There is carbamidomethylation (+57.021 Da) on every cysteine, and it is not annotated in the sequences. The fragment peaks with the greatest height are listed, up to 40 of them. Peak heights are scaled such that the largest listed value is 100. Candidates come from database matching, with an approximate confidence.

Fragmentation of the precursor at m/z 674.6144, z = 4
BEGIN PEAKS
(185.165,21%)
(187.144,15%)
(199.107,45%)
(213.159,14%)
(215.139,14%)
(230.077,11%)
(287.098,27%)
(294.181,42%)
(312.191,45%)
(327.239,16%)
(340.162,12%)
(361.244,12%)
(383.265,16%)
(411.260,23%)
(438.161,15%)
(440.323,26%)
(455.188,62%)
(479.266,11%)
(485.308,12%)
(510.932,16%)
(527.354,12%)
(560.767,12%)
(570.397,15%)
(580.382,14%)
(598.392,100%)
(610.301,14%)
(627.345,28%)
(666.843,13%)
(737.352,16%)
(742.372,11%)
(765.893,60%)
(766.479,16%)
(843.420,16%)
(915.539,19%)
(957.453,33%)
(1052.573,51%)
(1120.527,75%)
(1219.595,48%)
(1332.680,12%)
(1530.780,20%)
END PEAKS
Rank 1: KVVISAPAGNDLPTIVYNTN[+0.9840]HETLK
ID confidence: 98%
Lower-ranked matches: none
Precursor error: +2.1 ppm
Bonds covered: 14 of 24
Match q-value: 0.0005
Protein match: Glyceraldehyde-3-phosphate dehydrogenase (gap, C7GDN3)
Identified fragments: 361.244 y3; 627.345 y5; 742.372 y6; 843.420 y7; 1120.527 y9; 560.767 y9^2; 1219.595 y10; 610.301 y10^2; 1332.680 y11; 666.843 y11^2; 1530.780 y13; 765.893 y13^2; 510.932 y13^3; 327.239 b3; 440.323 b4; 527.354 b5; 598.392 b6; 766.479 b8; 1052.573 b11; 580.382 b6-H2O; 570.397 a6; 185.165 int VI-CO; 187.144 int TI-CO; 199.107 int PT; 213.159 int VI; 215.139 int TI; 230.077 int ND; 287.098 int GND; 294.181 int LPT-H2O; 312.191 int LPT; 340.162 int PAGN; 411.260 int PTIV; 455.188 int PAGND

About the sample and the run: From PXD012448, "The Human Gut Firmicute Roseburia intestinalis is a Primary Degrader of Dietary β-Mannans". Origin (species): Roseburia intestinalis L1-82. Conditions of this sample: strain: L1-82; genome: PRJNA30005; medium: YCFA with 0.5% glucose; time: mid-exponential phase. Peptides were produced with trypsin as the protease. Acquisition details: instrument Q Exactive, fragmentation HCD.